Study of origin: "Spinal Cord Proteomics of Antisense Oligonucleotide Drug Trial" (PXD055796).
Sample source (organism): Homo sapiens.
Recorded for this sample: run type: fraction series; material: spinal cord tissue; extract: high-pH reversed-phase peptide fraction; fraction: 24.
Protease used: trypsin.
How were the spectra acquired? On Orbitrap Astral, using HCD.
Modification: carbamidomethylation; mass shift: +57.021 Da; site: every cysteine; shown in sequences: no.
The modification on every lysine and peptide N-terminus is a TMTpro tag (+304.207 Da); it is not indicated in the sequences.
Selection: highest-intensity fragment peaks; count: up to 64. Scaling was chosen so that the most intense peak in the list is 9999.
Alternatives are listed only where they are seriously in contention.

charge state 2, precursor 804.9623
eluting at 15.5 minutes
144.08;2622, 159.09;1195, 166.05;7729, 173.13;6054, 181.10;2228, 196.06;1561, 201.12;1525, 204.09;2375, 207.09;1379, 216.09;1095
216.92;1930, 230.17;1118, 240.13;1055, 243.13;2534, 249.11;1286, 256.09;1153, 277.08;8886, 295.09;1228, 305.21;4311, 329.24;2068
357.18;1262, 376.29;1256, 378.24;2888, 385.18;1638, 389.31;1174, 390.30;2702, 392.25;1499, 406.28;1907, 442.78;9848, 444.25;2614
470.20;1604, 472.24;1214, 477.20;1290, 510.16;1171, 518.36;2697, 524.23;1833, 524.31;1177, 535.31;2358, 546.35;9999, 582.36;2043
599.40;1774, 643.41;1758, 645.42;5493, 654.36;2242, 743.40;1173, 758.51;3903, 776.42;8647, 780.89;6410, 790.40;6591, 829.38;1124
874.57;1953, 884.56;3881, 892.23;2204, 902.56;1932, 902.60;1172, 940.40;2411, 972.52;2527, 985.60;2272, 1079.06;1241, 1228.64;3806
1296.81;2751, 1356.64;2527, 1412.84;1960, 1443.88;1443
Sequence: IQVLGSLVSLEM[+15.9949]
Assignment confidence: 99%
Alternative assignments: none
Monoisotopic mass: 1607.9129 Da
Precursor mass error: -1.8 ppm
Explained intensity: 33%
Backbone bonds with an ion: 6 of 11
Protein match: Alpha-aminoadipic semialdehyde dehydrogenase (ALDH7A1, P49419)
Explained peaks:
144.08;2622 <n/a>, 159.09;1195 <n/a>, 166.05;7729 <y1>, 173.13;6054 <n/a>, 181.10;2228 <n/a>, 196.06;1561 <n/a>, 201.12;1525 <n/a>, 204.09;2375 <n/a>, 207.09;1379 <n/a>, 216.09;1095 <n/a>
216.92;1930 <n/a>, 230.17;1118 <n/a>, 240.13;1055 <n/a>, 243.13;2534 <n/a>, 249.11;1286 <n/a>, 256.09;1153 <n/a>, 277.08;8886 <y2-H2O>, 295.09;1228 <y2>, 305.21;4311 <tag ion>, 329.24;2068 <n/a>
357.18;1262 <n/a>, 376.29;1256 <n/a>, 378.24;2888 <n/a>, 385.18;1638 <n/a>, 389.31;1174 <n/a>, 390.30;2702 <a1>, 392.25;1499 <n/a>, 406.28;1907 <n/a>, 442.78;9848 <n/a>, 444.25;2614 <n/a>
470.20;1604 <n/a>, 472.24;1214 <n/a>, 477.20;1290 <y4-H2O>, 510.16;1171 <n/a>, 518.36;2697 <a2>, 524.23;1833 <n/a>, 524.31;1177 <n/a>, 535.31;2358 <n/a>, 546.35;9999 <b2>, 582.36;2043 <n/a>
599.40;1774 <n/a>, 643.41;1758 <n/a>, 645.42;5493 <b3>, 654.36;2242 <n/a>, 743.40;1173 <n/a>, 758.51;3903 <b4>, 776.42;8647 <n/a>, 780.89;6410 <n/a>, 790.40;6591 <n/a>, 829.38;1124 <n/a>
874.57;1953 <n/a>, 884.56;3881 <b6-H2O>, 892.23;2204 <n/a>, 902.56;1932 <b6>, 902.60;1172 <n/a>, 940.40;2411 <n/a>, 972.52;2527 <n/a>, 985.60;2272 <n/a>, 1079.06;1241 <n/a>, 1228.64;3806 <n/a>
1296.81;2751 <b10-H2O>, 1356.64;2527 <n/a>, 1412.84;1960 <n/a>, 1443.88;1443 <b11>